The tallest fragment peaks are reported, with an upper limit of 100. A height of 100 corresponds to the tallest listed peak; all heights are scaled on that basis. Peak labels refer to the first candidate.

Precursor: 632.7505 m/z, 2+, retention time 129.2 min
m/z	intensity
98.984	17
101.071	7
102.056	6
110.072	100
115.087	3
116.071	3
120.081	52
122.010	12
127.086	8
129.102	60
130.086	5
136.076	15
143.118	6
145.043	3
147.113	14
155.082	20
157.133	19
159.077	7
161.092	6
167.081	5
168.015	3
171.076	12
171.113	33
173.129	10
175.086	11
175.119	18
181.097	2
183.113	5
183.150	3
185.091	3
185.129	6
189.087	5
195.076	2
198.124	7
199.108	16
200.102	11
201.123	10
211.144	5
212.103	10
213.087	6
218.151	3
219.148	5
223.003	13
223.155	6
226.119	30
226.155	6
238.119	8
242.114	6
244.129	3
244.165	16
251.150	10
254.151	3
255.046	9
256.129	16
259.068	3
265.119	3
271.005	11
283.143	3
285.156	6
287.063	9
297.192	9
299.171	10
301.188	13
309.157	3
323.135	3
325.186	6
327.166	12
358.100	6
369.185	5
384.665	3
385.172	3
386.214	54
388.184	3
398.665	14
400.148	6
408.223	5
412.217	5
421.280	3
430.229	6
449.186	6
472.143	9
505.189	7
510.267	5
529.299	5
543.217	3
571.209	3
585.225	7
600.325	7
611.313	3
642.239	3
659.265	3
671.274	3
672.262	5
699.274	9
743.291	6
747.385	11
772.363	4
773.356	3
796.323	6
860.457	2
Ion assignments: y1+ (168.015) | y2+ (255.046) | y4+ (505.189) | b2+ (199.108) | b3+ (256.129) | b4+ (327.166) | b7+ (611.313) | b9++ (449.186) | b2-H2O+ (181.097) | b3-H2O+ (238.119) | b4-H2O+ (309.157) | b5-H2O+ (408.223) | b8-NH3+ (743.291) | a2+ (171.113) | a4+ (299.171) | int. PGA (226.119) | int. AVN (285.156) | int. PGAV (325.186) | int. AC(mmts)H (358.100) | int. C(mmts)HL (400.148) | int. NAC(mmts)H (472.143) | int. PGAVNA (510.267) | imm(H) (110.072)
Proposed sequence: TPGAVNAC(mmts)HLSC(mmts) (prob. 85%)
PTMs: methylthio (MMTS) blocking on C8 and methylthio (MMTS) blocking on C12 | Precursor mass error: -0.3 ppm | Intensity explained: 31% | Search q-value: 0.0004 | Source protein: Lysozyme C (LYZ, P61626) | Protein's organism: Homo sapiens | Termini: one end was not made by the enzyme | Stretches of unproven order: T1-P2, V5-A7

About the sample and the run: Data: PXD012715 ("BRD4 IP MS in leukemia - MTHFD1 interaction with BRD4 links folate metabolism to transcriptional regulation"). The analysed material came from Homo sapiens. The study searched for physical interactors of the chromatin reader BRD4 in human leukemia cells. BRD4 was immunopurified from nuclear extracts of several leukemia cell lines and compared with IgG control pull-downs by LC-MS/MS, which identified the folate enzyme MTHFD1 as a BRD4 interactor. The protease used was trypsin. Instrument: Q Exactive, HCD.